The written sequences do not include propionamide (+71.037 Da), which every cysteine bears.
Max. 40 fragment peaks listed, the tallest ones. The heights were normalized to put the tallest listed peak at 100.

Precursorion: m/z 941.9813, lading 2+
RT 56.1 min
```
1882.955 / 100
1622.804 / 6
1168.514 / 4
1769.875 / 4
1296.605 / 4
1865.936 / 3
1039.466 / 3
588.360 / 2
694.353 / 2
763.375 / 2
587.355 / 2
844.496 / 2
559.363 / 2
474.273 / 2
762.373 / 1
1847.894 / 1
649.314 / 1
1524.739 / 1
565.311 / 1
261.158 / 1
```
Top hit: IFVGGIKEDTEEYNLR, very high
Molecular formula: C84H131N21O28 | Monoisotopic mass: 1881.9472 Da | Error: +0.4 ppm | Share of listed intensity explained: 92% | From protein: Heterogeneous nuclear ribonucleoprotein A3 (HNRNPA3, P51991) | Stretches of unproven order: D9-E11, Y13-R16
Matched peaks:
565.311 → y4+
694.353 → y5+ +E
1039.466 → y8+ +DTE
1168.514 → y9+ +E
1296.605 → y10+ +K
762.373 → y13++ +GGI
1622.804 → y14+ +V
1769.875 → y15+ +F
261.158 → b2+ +IF
474.273 → b5+ +VGG
587.355 → b6+ +I
844.496 → b8+ +KE
559.363 → a6+
1882.955 → precursor+

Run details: Origin (species): Homo sapiens. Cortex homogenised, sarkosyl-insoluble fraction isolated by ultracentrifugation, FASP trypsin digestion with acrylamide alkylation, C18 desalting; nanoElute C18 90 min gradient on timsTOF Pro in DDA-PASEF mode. Conditions of this sample: material: cerebral cortex; clinical group: chronic traumatic encephalopathy; extract: sarkosyl-insoluble fraction. Enzymatic digestion was performed using trypsin. Instrument = timsTOF Pro.